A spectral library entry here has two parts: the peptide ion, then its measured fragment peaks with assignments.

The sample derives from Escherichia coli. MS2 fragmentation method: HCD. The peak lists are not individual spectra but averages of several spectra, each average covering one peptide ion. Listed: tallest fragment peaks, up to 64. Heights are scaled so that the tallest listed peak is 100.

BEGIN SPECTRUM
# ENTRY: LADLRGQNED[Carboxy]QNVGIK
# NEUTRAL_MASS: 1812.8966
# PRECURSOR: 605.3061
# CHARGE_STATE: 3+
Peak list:
129.103 = 100 y1-H2O | 130.087 = 49 y1-NH3 | 136.077 = 67 | 147.114 = 74 y1 | 157.135 = 47 a2 | 185.130 = 31 b2 |
200.140 = 22 | 219.114 = 48 | 260.198 = 13 y2 | 266.126 = 12 | 267.117 = 43 | 317.220 = 38 y3 |
325.667 = 19 | 389.697 = 19 | 398.209 = 13 | 416.289 = 21 y4 | 438.205 = 13 | 446.716 = 42 |
504.915 = 17 | 512.224 = 22 | 513.307 = 30 y5-NH3 | 561.932 = 12 | 562.604 = 17 | 569.333 = 11 |
586.953 = 17 | 587.304 = 12 | 592.628 = 44 | 596.357 = 15 | 598.630 = 82 | 641.375 = 21 |
658.393 = 14 y6 | 689.802 = 19 | 694.910 = 18 | 699.411 = 37 | 739.354 = 14 | 746.881 = 13 |
747.870 = 15 | 748.360 = 13 | 750.419 = 14 | 756.866 = 15 | 758.424 = 15 | 758.929 = 19 |
759.438 = 46 | 768.344 = 19 | 771.451 = 29 | 776.836 = 21 | 787.862 = 13 | 796.374 = 21 |
805.387 = 29 | 805.877 = 24 | 814.382 = 21 | 824.952 = 40 | 831.892 = 15 | 832.397 = 38 |
840.902 = 34 | 841.390 = 23 | 849.900 = 21 | 866.496 = 13 | 867.506 = 14 | 868.472 = 17 b8 |
884.452 = 20 | 896.459 = 42 | 966.584 = 11 | 999.479 = 12
END SPECTRUM
How sure: 99%

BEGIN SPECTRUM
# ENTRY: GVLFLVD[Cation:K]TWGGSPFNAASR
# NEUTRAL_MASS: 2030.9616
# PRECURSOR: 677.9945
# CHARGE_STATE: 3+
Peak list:
143.083 = 15 internal-AA | 157.098 = 42 b2 | 159.093 = 26 Imm-W | 161.094 = 15 | 171.078 = 26 | 175.120 = 33 y1 |
189.088 = 21 | 201.089 = 15 | 225.162 = 15 | 230.115 = 17 internal-AAS | 233.167 = 52 | 242.115 = 33 internal-GSP |
243.138 = 22 | 244.132 = 16 | 270.183 = 56 b3 | 344.185 = 19 | 363.189 = 27 | 381.701 = 24 y7^2+ |
391.693 = 37 | 428.219 = 38 | 501.245 = 17 y5-NH3 | 518.272 = 25 y5 | 521.264 = 18 | 549.270 = 32 |
588.607 = 27 | 621.798 = 48 | 625.966 = 100 y17^3+ | 635.795 = 20 | 644.779 = 20 | 658.990 = 15 y18^3+ |
662.355 = 42 | 663.343 = 22 | 665.343 = 21 y6 | 666.319 = 31 | 667.994 = 18 | 671.992 = 73 parent-H2O^3+ |
702.288 = 32 y13^2+ | 720.802 = 19 | 745.330 = 21 | 751.826 = 37 y14^2+ | 762.396 = 61 y7 | 775.436 = 21 |
786.348 = 17 | 793.359 = 18 | 799.362 = 16 y15-H2O^2+ | 799.861 = 17 y15-NH3^2+ | 808.367 = 52 y15^2+ | 835.878 = 15 |
836.385 = 21 | 842.374 = 19 | 850.878 = 63 | 859.887 = 27 | 866.896 = 16 | 872.895 = 22 y16-H2O^2+ |
881.902 = 73 y16^2+ | 902.401 = 18 | 907.430 = 19 | 907.918 = 15 | 916.426 = 27 | 929.441 = 23 y17-H2O^2+ |
938.444 = 72 y17^2+ | 944.913 = 16 | 952.922 = 16 | 963.472 = 28 y10
END SPECTRUM
How sure: 99%